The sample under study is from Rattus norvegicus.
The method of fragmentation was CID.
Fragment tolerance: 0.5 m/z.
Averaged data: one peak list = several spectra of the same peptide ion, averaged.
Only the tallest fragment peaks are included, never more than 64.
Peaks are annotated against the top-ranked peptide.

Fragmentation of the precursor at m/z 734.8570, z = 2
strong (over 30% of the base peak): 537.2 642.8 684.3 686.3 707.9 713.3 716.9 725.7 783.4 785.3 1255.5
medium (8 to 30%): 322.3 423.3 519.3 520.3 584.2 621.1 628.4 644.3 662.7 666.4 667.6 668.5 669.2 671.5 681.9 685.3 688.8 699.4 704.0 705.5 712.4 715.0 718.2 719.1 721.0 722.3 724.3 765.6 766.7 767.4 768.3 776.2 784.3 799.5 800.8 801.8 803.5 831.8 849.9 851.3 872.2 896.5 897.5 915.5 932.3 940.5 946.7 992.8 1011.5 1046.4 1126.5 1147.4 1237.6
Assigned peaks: {"y(3)": 423.3, "y(4)": 537.2, "y(5)": 684.3, "y(6)": 783.4, "y(7)": 896.5, "y(8)": 1011.5, "y(9)": 1126.5, "y(10)": 1255.5, "y(10)^2": 628.4, "b(6)": 686.3, "b(7)": 785.3, "b(8)": 932.3, "b(9)": 1046.4, "b(10)": 1147.4, "b(6)-17": 669.2, "b(7)-18": 767.4, "b(7)-17": 768.3, "precursor-18^2": 725.7, "y(5) iso1": 685.3, "y(6) iso1": 784.3}
Best hit: NVEDDIVFNTFR, probability 99%
Modified residues: none
Elemental formula: C65H97N17O22
Theoretical neutral mass: 1467.6994 Da
Bond coverage: 9 of 11
Order not fixed by the main ion series: N1-V2, F11-R12